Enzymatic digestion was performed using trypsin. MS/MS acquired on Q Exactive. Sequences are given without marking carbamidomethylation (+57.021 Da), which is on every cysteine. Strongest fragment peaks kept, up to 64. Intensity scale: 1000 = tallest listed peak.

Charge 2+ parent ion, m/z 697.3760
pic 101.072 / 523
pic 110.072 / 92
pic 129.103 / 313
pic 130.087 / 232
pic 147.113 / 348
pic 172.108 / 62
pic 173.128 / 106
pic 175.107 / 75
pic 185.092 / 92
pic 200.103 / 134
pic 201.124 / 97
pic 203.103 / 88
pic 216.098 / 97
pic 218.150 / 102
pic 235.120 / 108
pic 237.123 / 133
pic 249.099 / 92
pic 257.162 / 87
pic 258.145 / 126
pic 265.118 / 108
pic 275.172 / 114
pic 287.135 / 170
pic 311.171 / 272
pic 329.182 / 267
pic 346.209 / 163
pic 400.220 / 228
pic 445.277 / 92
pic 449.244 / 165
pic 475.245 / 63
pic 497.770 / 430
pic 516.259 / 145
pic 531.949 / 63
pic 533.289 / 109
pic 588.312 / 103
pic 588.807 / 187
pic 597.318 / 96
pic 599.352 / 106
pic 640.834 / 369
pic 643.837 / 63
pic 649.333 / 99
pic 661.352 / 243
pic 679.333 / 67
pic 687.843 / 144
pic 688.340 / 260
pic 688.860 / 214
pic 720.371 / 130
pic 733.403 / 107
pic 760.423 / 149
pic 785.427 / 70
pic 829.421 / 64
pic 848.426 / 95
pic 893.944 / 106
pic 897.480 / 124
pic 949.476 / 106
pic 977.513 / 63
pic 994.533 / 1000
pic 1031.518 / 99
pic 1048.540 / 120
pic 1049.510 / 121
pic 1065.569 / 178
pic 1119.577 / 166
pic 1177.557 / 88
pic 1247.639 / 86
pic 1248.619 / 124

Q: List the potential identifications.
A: ISQAPHVSEVAQK (prob. 0.99)

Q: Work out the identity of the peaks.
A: 147.113 = y1, 275.172 = y2, 346.209 = y3, 445.277 = y4, 661.352 = y6, 760.423 = y7, 897.480 = y8, 449.244 = y8^2, 994.533 = y9, 497.770 = y9^2, 1065.569 = y10, 533.289 = y10^2, 597.318 = y11^2, 640.834 = y12^2, 201.124 = b2, 329.182 = b3, 400.220 = b4, 733.403 = b7, 949.476 = b9, 475.245 = b9^2, 1048.540 = b10, 1119.577 = b11, 1247.639 = b12, 129.103 = y1-18, 130.087 = y1-17, 257.162 = y2-18, 258.145 = y2-17, 977.513 = y9-17, 588.312 = y11-18^2, 588.807 = y11-17^2, 311.171 = b3-18, 1031.518 = b10-17, 516.259 = b10-17^2, 173.128 = a2, 688.860 = prec-17^2, 172.108 = QA-28 internal, 200.103 = QA internal, 216.098 = SQ internal, 235.120 = PH internal, 287.135 = SQA internal, 649.333 = PHVSEV internal, 101.072 = Q immonium, 110.072 = H immonium

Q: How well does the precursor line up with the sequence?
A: The calculated value is m/z 697.3753, and the resulting error is +0.9 ppm.